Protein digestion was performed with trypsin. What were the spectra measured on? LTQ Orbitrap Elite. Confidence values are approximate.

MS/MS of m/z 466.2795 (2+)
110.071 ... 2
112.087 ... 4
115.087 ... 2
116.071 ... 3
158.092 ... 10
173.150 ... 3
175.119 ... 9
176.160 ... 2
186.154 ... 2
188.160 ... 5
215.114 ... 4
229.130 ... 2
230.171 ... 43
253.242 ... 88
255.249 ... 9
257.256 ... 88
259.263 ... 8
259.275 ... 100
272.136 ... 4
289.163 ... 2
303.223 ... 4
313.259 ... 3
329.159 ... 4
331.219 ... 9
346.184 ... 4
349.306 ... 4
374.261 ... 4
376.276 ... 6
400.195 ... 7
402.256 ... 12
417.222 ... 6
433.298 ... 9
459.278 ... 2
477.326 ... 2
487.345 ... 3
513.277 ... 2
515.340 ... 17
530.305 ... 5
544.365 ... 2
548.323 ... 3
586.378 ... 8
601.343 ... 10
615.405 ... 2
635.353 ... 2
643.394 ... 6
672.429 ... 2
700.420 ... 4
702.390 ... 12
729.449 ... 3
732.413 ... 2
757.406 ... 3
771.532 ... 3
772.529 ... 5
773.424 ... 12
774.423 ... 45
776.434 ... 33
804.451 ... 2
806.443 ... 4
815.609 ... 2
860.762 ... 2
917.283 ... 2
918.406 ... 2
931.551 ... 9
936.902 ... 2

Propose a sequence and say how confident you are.
  [TMT6plex]-TALAGGGR (confidence 99%)

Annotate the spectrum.
112.09 is imm(R-17); 158.09 is y1-17; 175.12 is y1; 215.11 is y2-17; 230.17 is whole tag; 272.14 is y3-17; 289.16 is y3; 303.22 is a1; 329.16 is y4-17; 331.22 is b1; 346.18 is y4; 374.26 is a2; 400.20 is y5-17; 402.26 is b2; 417.22 is y5; 487.35 is a3; 513.28 is y6-17; 515.34 is b3; 530.31 is y6; 586.38 is b4; 601.34 is y7; 615.41 is a5; 643.39 is b5; 672.43 is a6; 700.42 is b6; 931.55 is precursor

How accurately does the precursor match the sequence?
theoretical_mz=466.2798; error=-0.6 ppm.

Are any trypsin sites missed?
None were missed.

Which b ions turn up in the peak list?
b1, b2, b3, b4, b5 and b6.

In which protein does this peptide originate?
Centrin-1 (MGAL_10B060771, A0A8B6BX68), residues 8 to 15.